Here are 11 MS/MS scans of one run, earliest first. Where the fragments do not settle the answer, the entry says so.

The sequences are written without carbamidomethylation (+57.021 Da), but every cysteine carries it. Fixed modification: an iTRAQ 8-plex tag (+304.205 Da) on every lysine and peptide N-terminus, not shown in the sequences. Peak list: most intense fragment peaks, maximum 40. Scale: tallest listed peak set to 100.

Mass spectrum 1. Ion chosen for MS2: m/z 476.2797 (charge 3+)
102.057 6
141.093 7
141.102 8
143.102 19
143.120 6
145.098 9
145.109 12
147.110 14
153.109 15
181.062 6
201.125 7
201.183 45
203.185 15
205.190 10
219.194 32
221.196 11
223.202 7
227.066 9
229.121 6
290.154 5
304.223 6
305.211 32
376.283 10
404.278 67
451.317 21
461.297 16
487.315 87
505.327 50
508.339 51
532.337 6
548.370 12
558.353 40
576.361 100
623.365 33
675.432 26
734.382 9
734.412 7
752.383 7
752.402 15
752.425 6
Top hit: VTAVEDGK
Est. probability: 0.99
Modifications: only the fixed ones | Molecular formula: C48[13C]14H107N15[15N]2O20
Peak annotations:
102.057 6 ?
141.093 7 ?
141.102 8 ?
143.102 19 ?
143.120 6 ?
145.098 9 ?
145.109 12 ?
147.110 14 ?
153.109 15 ?
181.062 6 ?
201.125 7 ?
201.183 45 ?
203.185 15 ?
205.190 10 ?
219.194 32 ?
221.196 11 ?
223.202 7 ?
227.066 9 ?
229.121 6 ?
290.154 5 ?
304.223 6 ?
305.211 32 cleaved tag
376.283 10 a1
404.278 67 b1
451.317 21 y1
461.297 16 ?
487.315 87 b2-H2O
505.327 50 b2
508.339 51 y2
532.337 6 ?
548.370 12 a3
558.353 40 b3-H2O
576.361 100 b3
623.365 33 y3
675.432 26 b4
734.382 9 ?
734.412 7 ?
752.383 7 ?
752.402 15 y4
752.425 6 ?

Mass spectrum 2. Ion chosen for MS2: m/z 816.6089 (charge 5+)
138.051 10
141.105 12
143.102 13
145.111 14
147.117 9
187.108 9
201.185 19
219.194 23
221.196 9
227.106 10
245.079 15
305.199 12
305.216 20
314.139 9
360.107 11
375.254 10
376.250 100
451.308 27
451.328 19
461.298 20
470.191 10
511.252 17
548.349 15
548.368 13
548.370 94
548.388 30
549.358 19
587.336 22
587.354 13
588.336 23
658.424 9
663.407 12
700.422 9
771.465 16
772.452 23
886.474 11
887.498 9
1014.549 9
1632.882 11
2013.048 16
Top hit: APNLANAGPKPESSSIAQDDEDVDETGVDPK
Est. probability: 0.60
Peak annotations:
138.051 10 ?
141.105 12 ?
143.102 13 ?
145.111 14 ?
147.117 9 ?
187.108 9 ?
201.185 19 ?
219.194 23 ?
221.196 9 ?
227.106 10 ?
245.079 15 ?
305.199 12 ?
305.216 20 ?
314.139 9 ?
360.107 11 ?
375.254 10 ?
376.250 100 b1
451.308 27 ?
451.328 19 ?
461.298 20 ?
470.191 10 ?
511.252 17 ?
548.349 15 ?
548.368 13 ?
548.370 94 y2
548.388 30 ?
549.358 19 ?
587.336 22 ?
587.354 13 b3
588.336 23 ?
658.424 9 ?
663.407 12 y3
700.422 9 b4
771.465 16 b5
772.452 23 ?
886.474 11 ?
887.498 9 ?
1014.549 9 ?
1632.882 11 ?
2013.048 16 b15-NH3

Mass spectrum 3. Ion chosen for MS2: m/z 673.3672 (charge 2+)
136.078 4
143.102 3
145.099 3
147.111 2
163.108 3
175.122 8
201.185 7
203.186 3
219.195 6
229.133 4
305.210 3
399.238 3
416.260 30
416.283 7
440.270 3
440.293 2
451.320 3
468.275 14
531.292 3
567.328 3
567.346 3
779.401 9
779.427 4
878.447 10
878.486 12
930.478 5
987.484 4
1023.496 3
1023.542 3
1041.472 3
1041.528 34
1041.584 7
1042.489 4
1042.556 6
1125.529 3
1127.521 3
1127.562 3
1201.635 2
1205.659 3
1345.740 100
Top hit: YVTFDGLAR
Est. probability: 0.99
Modifications: only the fixed ones | Molecular formula: C55[13C]7H96N15[15N]O17
Peak annotations:
136.078 4 imm(Y)
143.102 3 ?
145.099 3 ?
147.111 2 ?
163.108 3 ?
175.122 8 y1
201.185 7 ?
203.186 3 ?
219.195 6 ?
229.133 4 y2-NH3
305.210 3 ?
399.238 3 y4-NH3
416.260 30 y4
416.283 7 ?
440.270 3 ?
440.293 2 ?
451.320 3 ?
468.275 14 b1
531.292 3 y5
567.328 3 ?
567.346 3 b2
779.401 9 y7
779.427 4 ?
878.447 10 ?
878.486 12 y8
930.478 5 b5
987.484 4 ?
1023.496 3 ?
1023.542 3 ?
1041.472 3 ?
1041.528 34 ?
1041.584 7 ?
1042.489 4 ?
1042.556 6 ?
1125.529 3 ?
1127.521 3 ?
1127.562 3 ?
1201.635 2 ?
1205.659 3 ?
1345.740 100 precursor

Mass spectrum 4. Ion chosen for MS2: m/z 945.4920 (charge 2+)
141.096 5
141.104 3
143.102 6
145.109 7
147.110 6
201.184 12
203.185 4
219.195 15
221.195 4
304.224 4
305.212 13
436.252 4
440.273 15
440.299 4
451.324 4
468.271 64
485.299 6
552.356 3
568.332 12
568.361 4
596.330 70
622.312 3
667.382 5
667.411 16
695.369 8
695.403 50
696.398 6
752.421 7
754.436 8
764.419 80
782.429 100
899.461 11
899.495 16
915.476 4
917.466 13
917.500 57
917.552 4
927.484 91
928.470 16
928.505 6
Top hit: MGEGWTCVITK
Est. probability: 0.90
Modifications: only the fixed ones | Molecular formula: C69[13C]14H136N20[15N]2O23S2 | Source protein: Uncharacterized protein (Ahy_Scaffold1g107437, A0A444WVW5) | Protein's organism: Arachis hypogaea
Peak annotations:
141.096 5 ?
141.104 3 ?
143.102 6 ?
145.109 7 ?
147.110 6 ?
201.184 12 ?
203.185 4 ?
219.195 15 ?
221.195 4 ?
304.224 4 ?
305.212 13 cleaved tag
436.252 4 b1
440.273 15 ?
440.299 4 ?
451.324 4 y1
468.271 64 ?
485.299 6 ?
552.356 3 y2
568.332 12 ?
568.361 4 ?
596.330 70 ?
622.312 3 b3
667.382 5 ?
667.411 16 ?
695.369 8 ?
695.403 50 ?
696.398 6 ?
752.421 7 ?
754.436 8 ?
764.419 80 ?
782.429 100 ?
899.461 11 ?
899.495 16 ?
915.476 4 ?
917.466 13 ?
917.500 57 ?
917.552 4 ?
927.484 91 ?
928.470 16 ?
928.505 6 ?

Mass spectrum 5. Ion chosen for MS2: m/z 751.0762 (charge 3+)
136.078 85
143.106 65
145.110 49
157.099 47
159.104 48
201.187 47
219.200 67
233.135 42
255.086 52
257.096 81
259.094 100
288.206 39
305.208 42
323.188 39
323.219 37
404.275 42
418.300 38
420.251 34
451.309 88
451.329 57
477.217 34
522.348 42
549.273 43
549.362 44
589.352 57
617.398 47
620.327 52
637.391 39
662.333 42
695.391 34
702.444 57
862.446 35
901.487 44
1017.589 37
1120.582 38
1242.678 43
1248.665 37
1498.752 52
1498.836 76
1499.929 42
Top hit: VNALYSTPSIYTDAK
Est. probability: 0.60
Other possibilities: VNALYSTPSLYTDAK (0.30)
Leucine and isoleucine cannot be told apart here.
Peak annotations, assuming the first:
136.078 85 imm(Y)
143.106 65 ?
145.110 49 ?
157.099 47 ?
159.104 48 ?
201.187 47 ?
219.200 67 ?
233.135 42 ?
255.086 52 ?
257.096 81 ?
259.094 100 ?
288.206 39 ?
305.208 42 cleaved tag
323.188 39 ?
323.219 37 ?
404.275 42 b1
418.300 38 ?
420.251 34 ?
451.309 88 y1
451.329 57 ?
477.217 34 ?
522.348 42 y2
549.273 43 ?
549.362 44 ?
589.352 57 b3
617.398 47 ?
620.327 52 ?
637.391 39 y3
662.333 42 ?
695.391 34 ?
702.444 57 b4
862.446 35 ?
901.487 44 y5
1017.589 37 ?
1120.582 38 ?
1242.678 43 ?
1248.665 37 ?
1498.752 52 ?
1498.836 76 ?
1499.929 42 ?

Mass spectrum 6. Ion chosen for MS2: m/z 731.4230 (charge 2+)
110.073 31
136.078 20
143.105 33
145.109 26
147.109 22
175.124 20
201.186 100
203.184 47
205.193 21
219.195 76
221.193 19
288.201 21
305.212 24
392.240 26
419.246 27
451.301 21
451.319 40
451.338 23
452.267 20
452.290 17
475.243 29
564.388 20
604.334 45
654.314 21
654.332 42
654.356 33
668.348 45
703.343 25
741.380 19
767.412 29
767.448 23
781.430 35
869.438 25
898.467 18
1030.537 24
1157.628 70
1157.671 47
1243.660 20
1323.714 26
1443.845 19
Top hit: SFDLMLK
Est. probability: 0.90
Modifications: only the fixed ones | Molecular formula: C53[13C]14H112N14[15N]2O17S | Source protein: Alcohol dehydrogenase 1 (Ahy_B08g094338, A0A444Y8L6) | Protein's organism: Arachis hypogaea
Peak annotations:
110.073 31 ?
136.078 20 ?
143.105 33 ?
145.109 26 ?
147.109 22 ?
175.124 20 ?
201.186 100 ?
203.184 47 ?
205.193 21 ?
219.195 76 ?
221.193 19 ?
288.201 21 ?
305.212 24 ?
392.240 26 b1
419.246 27 ?
451.301 21 ?
451.319 40 y1
451.338 23 ?
452.267 20 ?
452.290 17 ?
475.243 29 ?
564.388 20 y2
604.334 45 ?
654.314 21 ?
654.332 42 b3
654.356 33 ?
668.348 45 ?
703.343 25 ?
741.380 19 ?
767.412 29 b4
767.448 23 ?
781.430 35 ?
869.438 25 ?
898.467 18 b5
1030.537 24 ?
1157.628 70 ?
1157.671 47 ?
1243.660 20 ?
1323.714 26 ?
1443.845 19 ?

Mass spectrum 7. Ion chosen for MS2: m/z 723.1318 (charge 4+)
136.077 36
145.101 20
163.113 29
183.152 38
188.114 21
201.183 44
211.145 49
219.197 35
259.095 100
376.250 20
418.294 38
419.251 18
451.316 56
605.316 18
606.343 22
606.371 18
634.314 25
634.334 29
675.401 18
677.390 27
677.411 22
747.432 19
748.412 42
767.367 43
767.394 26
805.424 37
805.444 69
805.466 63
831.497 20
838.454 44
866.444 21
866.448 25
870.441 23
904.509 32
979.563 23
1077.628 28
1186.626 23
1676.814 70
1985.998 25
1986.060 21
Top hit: IMGAAGVPLVPGYHGNEQDIDK
Est. probability: 0.90
Modifications: only the fixed ones | Molecular formula: C114[13C]14H205N33[15N]2O38S | Source protein: Methylcrotonoyl-CoA carboxylase subunit alpha (Ahy_A02g008765, A0A445EFE9) | Protein's organism: Arachis hypogaea
Peak annotations:
136.077 36 imm(Y)
145.101 20 ?
163.113 29 ?
183.152 38 ?
188.114 21 ?
201.183 44 ?
211.145 49 ?
219.197 35 ?
259.095 100 ?
376.250 20 ?
418.294 38 b1
419.251 18 ?
451.316 56 y1
605.316 18 ?
606.343 22 ?
606.371 18 b3
634.314 25 ?
634.334 29 ?
675.401 18 ?
677.390 27 b4
677.411 22 ?
747.432 19 ?
748.412 42 ?
767.367 43 ?
767.394 26 ?
805.424 37 ?
805.444 69 b6
805.466 63 ?
831.497 20 ?
838.454 44 ?
866.444 21 ?
866.448 25 ?
870.441 23 ?
904.509 32 b7
979.563 23 ?
1077.628 28 ?
1186.626 23 ?
1676.814 70 y12
1985.998 25 y15
1986.060 21 ?

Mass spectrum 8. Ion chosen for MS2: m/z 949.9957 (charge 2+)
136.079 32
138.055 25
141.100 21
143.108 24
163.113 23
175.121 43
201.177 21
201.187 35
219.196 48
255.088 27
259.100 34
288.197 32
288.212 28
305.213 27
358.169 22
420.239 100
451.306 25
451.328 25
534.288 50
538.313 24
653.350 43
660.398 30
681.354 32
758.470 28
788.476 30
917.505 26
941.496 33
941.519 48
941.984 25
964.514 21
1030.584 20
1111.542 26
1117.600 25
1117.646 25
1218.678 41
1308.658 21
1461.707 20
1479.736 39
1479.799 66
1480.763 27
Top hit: DNFTSLEQVTTALR
Est. probability: 0.99
Modifications: only the fixed ones | Molecular formula: C75[13C]7H135N22[15N]O28
Peak annotations:
136.079 32 ?
138.055 25 ?
141.100 21 ?
143.108 24 ?
163.113 23 ?
175.121 43 y1
201.177 21 ?
201.187 35 ?
219.196 48 ?
255.088 27 ?
259.100 34 ?
288.197 32 y2
288.212 28 ?
305.213 27 cleaved tag
358.169 22 ?
420.239 100 b1
451.306 25 ?
451.328 25 ?
534.288 50 b2
538.313 24 ?
653.350 43 a3
660.398 30 y6
681.354 32 b3
758.470 28 ?
788.476 30 y7
917.505 26 y8
941.496 33 precursor-NH3++
941.519 48 ?
941.984 25 ?
964.514 21 b6-H2O
1030.584 20 y9
1111.542 26 b7
1117.600 25 y10
1117.646 25 ?
1218.678 41 y11
1308.658 21 ?
1461.707 20 ?
1479.736 39 ?
1479.799 66 y13
1480.763 27 ?

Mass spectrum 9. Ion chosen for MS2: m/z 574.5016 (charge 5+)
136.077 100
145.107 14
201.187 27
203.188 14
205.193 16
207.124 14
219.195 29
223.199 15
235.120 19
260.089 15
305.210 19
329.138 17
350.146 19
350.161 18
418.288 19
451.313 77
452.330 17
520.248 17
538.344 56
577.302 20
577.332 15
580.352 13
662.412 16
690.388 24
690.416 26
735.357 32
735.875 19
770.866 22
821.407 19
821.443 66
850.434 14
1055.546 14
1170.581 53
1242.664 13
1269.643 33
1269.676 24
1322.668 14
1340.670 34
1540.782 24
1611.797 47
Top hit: GTNLMPHDVAEAALYLGSDASK
Est. probability: 0.99
Modifications: only the fixed ones | Molecular formula: C111[13C]14H202N32[15N]2O40S
Peak annotations:
136.077 100 imm(Y)
145.107 14 ?
201.187 27 ?
203.188 14 ?
205.193 16 ?
207.124 14 ?
219.195 29 ?
223.199 15 ?
235.120 19 ?
260.089 15 ?
305.210 19 cleaved tag
329.138 17 ?
350.146 19 int PHD
350.161 18 ?
418.288 19 ?
451.313 77 y1
452.330 17 ?
520.248 17 int PHDVA
538.344 56 y2
577.302 20 ?
577.332 15 b3
580.352 13 ?
662.412 16 a4
690.388 24 ?
690.416 26 b4
735.357 32 b11++
735.875 19 ?
770.866 22 ?
821.407 19 ?
821.443 66 b5
850.434 14 y6-H2O
1055.546 14 b7
1170.581 53 b8
1242.664 13 ?
1269.643 33 b9
1269.676 24 ?
1322.668 14 b10-H2O
1340.670 34 b10
1540.782 24 b12
1611.797 47 b13

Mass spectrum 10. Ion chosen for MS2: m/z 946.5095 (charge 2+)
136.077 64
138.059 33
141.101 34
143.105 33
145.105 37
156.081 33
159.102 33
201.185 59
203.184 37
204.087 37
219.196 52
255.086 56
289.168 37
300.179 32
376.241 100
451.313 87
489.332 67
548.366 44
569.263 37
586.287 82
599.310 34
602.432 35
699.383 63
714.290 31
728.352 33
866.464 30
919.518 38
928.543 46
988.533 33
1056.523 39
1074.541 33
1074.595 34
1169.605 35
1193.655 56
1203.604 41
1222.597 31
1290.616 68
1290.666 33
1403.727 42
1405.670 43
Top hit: ALLSEFVEIPAENR
Est. probability: 0.90
Modifications: only the fixed ones | Molecular formula: C78[13C]7H138N21[15N]O26
Peak annotations:
136.077 64 ?
138.059 33 ?
141.101 34 ?
143.105 33 ?
145.105 37 ?
156.081 33 ?
159.102 33 ?
201.185 59 ?
203.184 37 ?
204.087 37 ?
219.196 52 ?
255.086 56 ?
289.168 37 ?
300.179 32 ?
376.241 100 b1
451.313 87 ?
489.332 67 b2
548.366 44 ?
569.263 37 y5-NH3
586.287 82 y5
599.310 34 ?
602.432 35 ?
699.383 63 y6
714.290 31 ?
728.352 33 ?
866.464 30 ?
919.518 38 ?
928.543 46 ?
988.533 33 ?
1056.523 39 y9-H2O
1074.541 33 y9
1074.595 34 ?
1169.605 35 ?
1193.655 56 b8
1203.604 41 y10
1222.597 31 ?
1290.616 68 y11
1290.666 33 ?
1403.727 42 y12
1405.670 43 ?

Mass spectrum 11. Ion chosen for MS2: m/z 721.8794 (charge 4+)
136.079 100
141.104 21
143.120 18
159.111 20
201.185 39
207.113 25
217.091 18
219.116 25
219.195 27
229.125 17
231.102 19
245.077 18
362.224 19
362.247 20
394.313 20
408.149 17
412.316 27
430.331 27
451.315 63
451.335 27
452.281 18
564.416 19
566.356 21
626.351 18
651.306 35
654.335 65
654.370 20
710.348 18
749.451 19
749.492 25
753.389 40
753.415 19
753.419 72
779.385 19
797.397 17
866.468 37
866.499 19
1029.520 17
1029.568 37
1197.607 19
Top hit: GYEVLYMVDAIDEYAVGQLK
Est. probability: 0.90
Modifications: only the fixed ones | Molecular formula: C118[13C]14H206N28[15N]2O39S
Peak annotations:
136.079 100 imm(Y)
141.104 21 ?
143.120 18 ?
159.111 20 ?
201.185 39 ?
207.113 25 ?
217.091 18 ?
219.116 25 ?
219.195 27 ?
229.125 17 ?
231.102 19 ?
245.077 18 ?
362.224 19 ?
362.247 20 ?
394.313 20 ?
408.149 17 ?
412.316 27 ?
430.331 27 ?
451.315 63 y1
451.335 27 ?
452.281 18 ?
564.416 19 y2
566.356 21 ?
626.351 18 a3
651.306 35 ?
654.335 65 b3
654.370 20 ?
710.348 18 ?
749.451 19 ?
749.492 25 y4
753.389 40 ?
753.415 19 b4
753.419 72 ?
779.385 19 ?
797.397 17 ?
866.468 37 ?
866.499 19 b5
1029.520 17 ?
1029.568 37 b6
1197.607 19 ?

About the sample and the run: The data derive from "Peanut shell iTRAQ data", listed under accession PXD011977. Source organism: Arachis hypogaea. Sample details: run type: fraction series; material: shell; extract: high-pH reversed-phase peptide fraction; itraq channels: mixed treatment conditions. The digesting enzyme was trypsin. The mass spectrometer used for acquisition was TripleTOF 5600.